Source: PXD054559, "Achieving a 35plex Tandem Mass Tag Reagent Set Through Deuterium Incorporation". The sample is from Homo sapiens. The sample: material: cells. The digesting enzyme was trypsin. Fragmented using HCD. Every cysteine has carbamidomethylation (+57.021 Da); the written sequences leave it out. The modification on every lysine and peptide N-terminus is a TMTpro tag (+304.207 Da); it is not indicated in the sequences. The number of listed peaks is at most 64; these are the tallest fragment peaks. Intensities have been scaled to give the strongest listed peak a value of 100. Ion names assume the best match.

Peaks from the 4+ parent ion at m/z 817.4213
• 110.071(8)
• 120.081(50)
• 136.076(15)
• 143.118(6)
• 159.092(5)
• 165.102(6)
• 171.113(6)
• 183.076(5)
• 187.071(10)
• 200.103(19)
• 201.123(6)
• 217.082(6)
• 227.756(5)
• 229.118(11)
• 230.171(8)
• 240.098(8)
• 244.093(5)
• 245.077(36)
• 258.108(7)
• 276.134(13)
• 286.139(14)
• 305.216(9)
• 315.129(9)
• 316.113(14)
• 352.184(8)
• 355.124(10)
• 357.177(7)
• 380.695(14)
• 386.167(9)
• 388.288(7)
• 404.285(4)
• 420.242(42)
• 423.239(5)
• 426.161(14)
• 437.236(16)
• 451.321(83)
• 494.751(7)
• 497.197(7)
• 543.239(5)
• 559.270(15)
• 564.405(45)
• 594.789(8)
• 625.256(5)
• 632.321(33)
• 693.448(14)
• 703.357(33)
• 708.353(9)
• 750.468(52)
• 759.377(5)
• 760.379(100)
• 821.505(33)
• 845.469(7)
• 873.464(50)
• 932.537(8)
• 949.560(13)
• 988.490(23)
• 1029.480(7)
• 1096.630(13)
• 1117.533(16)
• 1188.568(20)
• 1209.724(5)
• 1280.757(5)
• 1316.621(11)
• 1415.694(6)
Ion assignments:
- y1 +K, 451.321
- y2 +L, 564.405
- y3 +E, 693.448
- y4 +G, 750.468
- y5 +A, 821.505
- y6 +Q, 949.560
- y7 +F, 1096.630
- y8 +L, 1209.724
- y9 +A, 1280.757
- b1 +D, 420.242
- b3 +PD, 632.321
- b4 +A, 703.357
- b5 +G, 760.379
- b6 +I, 873.464
- b7 +D, 988.490
- b8 +E, 1117.533
- b9 +A, 1188.568
- b10 +Q, 1316.621
- b11 +V, 1415.694
- y6-NH3, 932.537
- a6, 845.469
- int GI-CO, 143.118
- int GI, 171.113
- int DA, 187.071
- int AQ, 200.103
- int ID-CO, 201.123
- int DE-CO, 217.082
- int ID, 229.118
- int EQ-H2O, 240.098
- int QD, 244.093
- int DE, 245.077
- int EQ, 258.108
- int FQ, 276.134
- int GID, 286.139
- int QDA, 315.129
- int DEA, 316.113
- int QVE, 357.177
- int DAQA, 386.167
- imm F, 120.081
- whole tag, 305.216
Leading candidate: DPDAGIDEAQVEQDAQALFQAGELK (confidence 0.99)
Modified residues: only the fixed ones
Order taken from the database: P2-D3, E12-Q16